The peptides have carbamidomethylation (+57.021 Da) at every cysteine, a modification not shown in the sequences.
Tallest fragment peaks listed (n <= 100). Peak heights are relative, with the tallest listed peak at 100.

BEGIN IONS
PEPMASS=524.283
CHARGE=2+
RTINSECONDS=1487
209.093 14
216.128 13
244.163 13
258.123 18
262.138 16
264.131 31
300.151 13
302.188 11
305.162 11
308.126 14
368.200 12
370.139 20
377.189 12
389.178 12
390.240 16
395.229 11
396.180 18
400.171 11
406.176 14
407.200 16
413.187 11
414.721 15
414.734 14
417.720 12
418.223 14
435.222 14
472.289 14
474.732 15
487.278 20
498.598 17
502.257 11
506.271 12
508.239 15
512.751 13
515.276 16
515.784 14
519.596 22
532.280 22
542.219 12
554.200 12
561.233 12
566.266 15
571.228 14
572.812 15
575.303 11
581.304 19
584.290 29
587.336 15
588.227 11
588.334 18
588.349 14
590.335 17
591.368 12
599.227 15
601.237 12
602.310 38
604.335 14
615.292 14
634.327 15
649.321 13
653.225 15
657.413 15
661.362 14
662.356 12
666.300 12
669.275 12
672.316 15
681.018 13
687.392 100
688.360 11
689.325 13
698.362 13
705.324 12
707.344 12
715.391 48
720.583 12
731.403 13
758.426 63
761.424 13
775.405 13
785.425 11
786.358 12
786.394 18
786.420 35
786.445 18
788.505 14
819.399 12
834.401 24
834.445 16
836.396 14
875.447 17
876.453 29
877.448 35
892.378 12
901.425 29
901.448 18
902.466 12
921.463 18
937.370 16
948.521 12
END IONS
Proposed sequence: GRPGFSIADK
Match probability: 99%
Other possibilities: none
Mods: none
Molecular formula: C46H74N14O14
Calculated mass: 1046.5509 Da
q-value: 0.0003
Protein match: Large ribosomal subunit protein uL5 (RPL11, P62913)
Neutral mass: 1046.551 Da
Peptide ends: one end was not made by the enzyme
Fragment assignments:
y2	262.138
b4	368.200
y8^2	417.720
a5	487.278
b5	515.276
b6-H2O	584.290
b6	602.310
y6-H2O	662.356
a7	687.392
b7-NH3	698.362
b7	715.391
a8	758.426
b8	786.420
y8	834.445
b9	901.448

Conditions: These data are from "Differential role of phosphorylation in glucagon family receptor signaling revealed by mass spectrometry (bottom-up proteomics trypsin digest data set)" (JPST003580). Source organism: Homo sapiens. Sample details: strain: FreeStyle 293-F; material: cells; treatment: vehicle (DMSO); time: 10 min. Cleavage enzyme: trypsin.